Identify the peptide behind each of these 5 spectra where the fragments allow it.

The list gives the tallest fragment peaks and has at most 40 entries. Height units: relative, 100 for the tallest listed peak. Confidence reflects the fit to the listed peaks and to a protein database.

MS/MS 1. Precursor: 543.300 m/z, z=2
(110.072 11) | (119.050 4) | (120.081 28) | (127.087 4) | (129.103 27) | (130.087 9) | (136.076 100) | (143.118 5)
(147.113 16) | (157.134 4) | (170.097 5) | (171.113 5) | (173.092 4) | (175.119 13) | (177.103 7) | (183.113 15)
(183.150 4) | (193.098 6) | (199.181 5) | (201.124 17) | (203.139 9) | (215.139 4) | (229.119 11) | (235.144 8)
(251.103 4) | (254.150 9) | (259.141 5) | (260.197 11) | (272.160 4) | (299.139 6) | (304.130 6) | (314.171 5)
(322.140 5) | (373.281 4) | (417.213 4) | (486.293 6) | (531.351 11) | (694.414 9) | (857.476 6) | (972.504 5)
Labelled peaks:
147.11,y1 +K
260.20,y2 +L
373.28,y3 +L
531.35,y5 +GT
694.41,y6 +Y
857.48,y7 +Y
972.50,y8 +D
229.12,b2 +LD
129.10,y1-H2O
130.09,y1-NH3
201.12,a2
215.14,int(TL)
254.15,int(GTL-H2O)
272.16,int(GTL)
304.13,int(YGT-H2O)
322.14,int(YGT)
136.08,Imm-Y
Match: LDYYGTLLK 99%
Mods: none
Cleavages seen: 7 of 8

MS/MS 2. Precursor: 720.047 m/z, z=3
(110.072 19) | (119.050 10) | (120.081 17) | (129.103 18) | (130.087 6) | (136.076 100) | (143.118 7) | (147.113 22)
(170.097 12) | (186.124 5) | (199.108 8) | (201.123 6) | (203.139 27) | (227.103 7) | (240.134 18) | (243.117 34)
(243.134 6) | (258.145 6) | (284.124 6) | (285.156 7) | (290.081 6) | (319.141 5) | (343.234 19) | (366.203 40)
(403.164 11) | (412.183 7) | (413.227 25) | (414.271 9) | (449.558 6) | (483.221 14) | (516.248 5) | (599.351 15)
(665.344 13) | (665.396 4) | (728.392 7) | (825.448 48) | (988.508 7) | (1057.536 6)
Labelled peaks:
147.11,y1 +K
343.23,y3 +PV
414.27,y4 +A
599.35,y6 +GQ
728.39,y7 +E
825.45,y8 +P
413.23,y8++
988.51,y9 +Y
258.15,b3 +GTV
1057.54,b10
129.10,y1-H2O
130.09,y1-NH3
240.13,b3-H2O
199.11,int(PE-CO)
201.12,int(TV)
227.10,int(PE)
243.13,int(EL)
284.12,int(PEG)
285.16,int(ING)
290.08,int(C(cam)E)
403.16,int(LC(cam)E)
412.18,int(PEGQ)
483.22,int(PEGQA)
516.25,int(LC(cam)EL)
136.08,Imm-Y
Match: GTVLC(cam)ELINGLYPEGQAPVK 90%
Mods: carbamidomethylation on C5
Cleavages seen: 9 of 19

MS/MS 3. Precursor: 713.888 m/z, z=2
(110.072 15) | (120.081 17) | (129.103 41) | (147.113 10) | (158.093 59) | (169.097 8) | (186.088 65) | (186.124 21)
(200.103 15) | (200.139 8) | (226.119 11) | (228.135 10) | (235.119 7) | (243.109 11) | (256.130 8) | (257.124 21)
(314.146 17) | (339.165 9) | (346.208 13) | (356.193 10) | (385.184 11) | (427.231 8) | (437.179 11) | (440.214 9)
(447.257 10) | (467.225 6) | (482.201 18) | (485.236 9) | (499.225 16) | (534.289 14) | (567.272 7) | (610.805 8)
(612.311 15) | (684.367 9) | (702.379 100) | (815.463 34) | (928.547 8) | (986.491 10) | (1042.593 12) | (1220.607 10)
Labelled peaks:
147.11,y1 +K
346.21,y4 +GAA
447.26,y5 +T
534.29,y6 +S
702.38,y8 +PA
815.46,y9 +I
928.55,y10 +I
1042.59,y11 +N
186.09,b2 +(cam)-GA
257.12,b3 +A
385.18,b4 +Q
499.23,b5 +N
612.31,b6 +I
129.10,y1-H2O
200.14,y2-H2O
684.37,y8-H2O
482.20,b5-NH3
158.09,a2
169.10,int(PA)
200.10,int(AQ)
228.14,int(NI)
243.11,int(QN)
256.13,int(PAS)
314.15,int(AQN)
356.19,int(QNI)
427.23,int(AQNI)
485.24,int(PASTGA)
Match: (cam)-GAAQNIIPASTGAAK 70%

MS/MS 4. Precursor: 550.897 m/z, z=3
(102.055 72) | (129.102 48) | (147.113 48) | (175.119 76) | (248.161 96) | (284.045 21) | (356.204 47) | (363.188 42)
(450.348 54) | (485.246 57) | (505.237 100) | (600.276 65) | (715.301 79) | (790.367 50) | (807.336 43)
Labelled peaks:
147.11,y1 +K
248.16,y2 +T
363.19,y3 +D
807.34,y7
356.20,b3 +(cam)-RAA
485.25,b4 +E
600.28,b5 +D
715.30,b6 +D
129.10,y1-H2O
102.06,Imm-E
Match: (cam)-RAAEDDEDDDVDTK 70%

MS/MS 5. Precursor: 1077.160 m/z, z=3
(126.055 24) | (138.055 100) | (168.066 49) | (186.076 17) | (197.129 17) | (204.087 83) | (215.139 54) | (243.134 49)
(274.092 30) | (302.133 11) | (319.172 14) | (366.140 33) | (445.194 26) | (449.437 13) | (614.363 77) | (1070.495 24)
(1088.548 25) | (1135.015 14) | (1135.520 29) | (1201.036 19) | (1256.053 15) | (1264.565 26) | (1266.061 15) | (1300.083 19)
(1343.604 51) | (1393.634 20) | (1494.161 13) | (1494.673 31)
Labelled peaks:
319.17,y3 +SGR
614.36,y6 +PVV
1088.55,y10
1070.50,y18++
1135.02,y19++ +E
1264.57,y21++ +QM
1300.08,y22++ +A
1343.60,y23++ +S
1494.16,y26++ +SDV
243.13,b2 +LE
445.19,b4 +SD
1256.05,y21-NH3++
215.14,a2
197.13,int(PV)
302.13,int(SDV)
1135.52,y19++ M+1
1494.67,y26++ M+1
Match: LESDVSAQMEYC(cam)RN(deam)PC(cam)TVSC(cam)NIPVVSGR 80%

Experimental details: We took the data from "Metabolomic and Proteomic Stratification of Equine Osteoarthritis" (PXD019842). Source species: Equus caballus. Synovial fluid from horses with varying osteoarthritis severity was analysed by label-free proteomics, both native and after ProteoMiner depletion. The study aims to find protein markers that stratify osteoarthritis severity. Synovial fluid treated with hyaluronidase and filtered; native or ProteoMiner-depleted; trypsin (plus Lys-C for depleted) digestion; nanoLC Q Exactive, 60, 90 or 120 min gradients. Protease: trypsin. The measurements were made on Q Exactive.